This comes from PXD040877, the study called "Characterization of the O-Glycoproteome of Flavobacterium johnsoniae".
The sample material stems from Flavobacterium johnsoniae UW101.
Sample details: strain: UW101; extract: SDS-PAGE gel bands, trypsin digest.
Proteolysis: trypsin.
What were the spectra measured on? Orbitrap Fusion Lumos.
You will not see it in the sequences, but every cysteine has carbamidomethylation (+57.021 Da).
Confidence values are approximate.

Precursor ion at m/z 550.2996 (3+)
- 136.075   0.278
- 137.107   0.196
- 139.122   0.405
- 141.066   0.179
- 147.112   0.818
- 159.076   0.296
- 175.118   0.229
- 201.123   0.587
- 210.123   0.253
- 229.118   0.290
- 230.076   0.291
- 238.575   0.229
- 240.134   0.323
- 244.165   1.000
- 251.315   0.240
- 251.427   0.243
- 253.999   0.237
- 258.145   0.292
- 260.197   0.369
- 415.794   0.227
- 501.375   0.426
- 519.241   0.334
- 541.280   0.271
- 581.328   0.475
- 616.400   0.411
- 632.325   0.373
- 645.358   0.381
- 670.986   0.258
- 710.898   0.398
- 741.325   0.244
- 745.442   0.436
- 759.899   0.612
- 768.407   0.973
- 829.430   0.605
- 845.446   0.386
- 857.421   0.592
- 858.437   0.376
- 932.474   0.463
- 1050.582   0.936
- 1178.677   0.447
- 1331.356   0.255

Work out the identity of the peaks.
internal-GT-H2O at 141.066, y1 at 147.112, internal-GT at 159.076, a2 at 201.123, b2 at 229.118, internal-DN at 230.076, y2 at 260.197, y4 at 501.375, y10-NH3^2+ at 581.328, y5 at 616.400, y11-NH3^2+ at 645.358, y12^2+ at 710.898, y6 at 745.442, y13-NH3^2+ at 759.899, y13^2+ at 768.407, y9 at 1050.582, y10 at 1178.677

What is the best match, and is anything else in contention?
IDNQKGTFEDLKIK - 99%

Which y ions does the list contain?
y1, y2, y4, y5, y6, y9, y10, y12 and y13.

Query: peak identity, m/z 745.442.
That's y6 at m/z 745.442, in other words the last 6 residues (EDLKIK), charge 1+.